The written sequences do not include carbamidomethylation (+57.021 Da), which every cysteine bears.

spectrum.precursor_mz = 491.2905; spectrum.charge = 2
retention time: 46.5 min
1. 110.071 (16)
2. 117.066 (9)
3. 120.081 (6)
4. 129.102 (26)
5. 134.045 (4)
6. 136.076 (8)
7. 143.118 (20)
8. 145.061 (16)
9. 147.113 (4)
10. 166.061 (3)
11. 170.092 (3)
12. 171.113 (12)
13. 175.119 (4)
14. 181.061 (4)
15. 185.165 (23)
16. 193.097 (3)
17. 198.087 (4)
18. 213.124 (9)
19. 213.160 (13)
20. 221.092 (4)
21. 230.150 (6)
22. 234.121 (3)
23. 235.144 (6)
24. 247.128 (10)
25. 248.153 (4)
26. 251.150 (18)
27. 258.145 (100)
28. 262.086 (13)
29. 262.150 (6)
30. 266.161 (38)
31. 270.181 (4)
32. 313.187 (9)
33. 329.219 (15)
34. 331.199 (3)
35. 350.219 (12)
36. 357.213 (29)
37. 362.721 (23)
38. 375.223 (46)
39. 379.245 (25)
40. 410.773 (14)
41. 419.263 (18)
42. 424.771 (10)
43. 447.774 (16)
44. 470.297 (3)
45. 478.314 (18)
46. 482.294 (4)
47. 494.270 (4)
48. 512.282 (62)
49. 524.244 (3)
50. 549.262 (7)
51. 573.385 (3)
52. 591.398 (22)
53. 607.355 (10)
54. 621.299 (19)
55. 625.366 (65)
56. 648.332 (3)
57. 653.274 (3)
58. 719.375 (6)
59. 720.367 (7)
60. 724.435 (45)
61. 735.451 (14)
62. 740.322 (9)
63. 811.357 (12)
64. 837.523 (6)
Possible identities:
- SGLVIHKLD, 0.99
Modifications: none; Calculated mass: 980.5655 Da; Share of listed intensity explained: 76%; Cleavages seen: 8 of 8; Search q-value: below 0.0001; Measured neutral mass: 980.566 Da
Assigned peaks:
1. 110.071 (16) (immonium H)
2. 117.066 (9) (a_2)
3. 120.081 (6) (n/a)
4. 129.102 (26) (n/a)
5. 134.045 (4) (y_1)
6. 136.076 (8) (n/a)
7. 143.118 (20) (GL-CO internal)
8. 145.061 (16) (b_2)
9. 147.113 (4) (n/a)
10. 166.061 (3) (n/a)
11. 170.092 (3) (n/a)
12. 171.113 (12) (GL internal)
13. 175.119 (4) (n/a)
14. 181.061 (4) (n/a)
15. 185.165 (23) (LV-CO internal)
16. 193.097 (3) (n/a)
17. 198.087 (4) (n/a)
18. 213.124 (9) (n/a)
19. 213.160 (13) (LV internal)
20. 221.092 (4) (n/a)
21. 230.150 (6) (a_3)
22. 234.121 (3) (n/a)
23. 235.144 (6) (n/a)
24. 247.128 (10) (y_2)
25. 248.153 (4) (n/a)
26. 251.150 (18) (IH internal)
27. 258.145 (100) (b_3)
28. 262.086 (13) (n/a)
29. 262.150 (6) (n/a)
30. 266.161 (38) (HK internal)
31. 270.181 (4) (GLV internal)
32. 313.187 (9) (y_5^2)
33. 329.219 (15) (a_4)
34. 331.199 (3) (n/a)
35. 350.219 (12) (VIH internal)
36. 357.213 (29) (b_4)
37. 362.721 (23) (y_6^2)
38. 375.223 (46) (y_3)
39. 379.245 (25) (IHK internal)
40. 410.773 (14) (n/a)
41. 419.263 (18) (y_7^2)
42. 424.771 (10) (b_8^2)
43. 447.774 (16) (y_8^2)
44. 470.297 (3) (b_5)
45. 478.314 (18) (VIHK internal)
46. 482.294 (4) (n/a)
47. 494.270 (4) (y_4-H2O)
48. 512.282 (62) (y_4)
49. 524.244 (3) (n/a)
50. 549.262 (7) (n/a)
51. 573.385 (3) (n/a)
52. 591.398 (22) (n/a)
53. 607.355 (10) (b_6)
54. 621.299 (19) (n/a)
55. 625.366 (65) (y_5)
56. 648.332 (3) (n/a)
57. 653.274 (3) (n/a)
58. 719.375 (6) (n/a)
59. 720.367 (7) (n/a)
60. 724.435 (45) (y_6)
61. 735.451 (14) (b_7)
62. 740.322 (9) (n/a)
63. 811.357 (12) (n/a)
64. 837.523 (6) (y_7)

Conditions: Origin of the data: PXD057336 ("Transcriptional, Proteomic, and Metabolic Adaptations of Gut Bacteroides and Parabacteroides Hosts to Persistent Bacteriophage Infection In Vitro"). The digest was prepared with trypsin. Mass spectrometer: Orbitrap Exploris 480. Fragmentation method: HCD.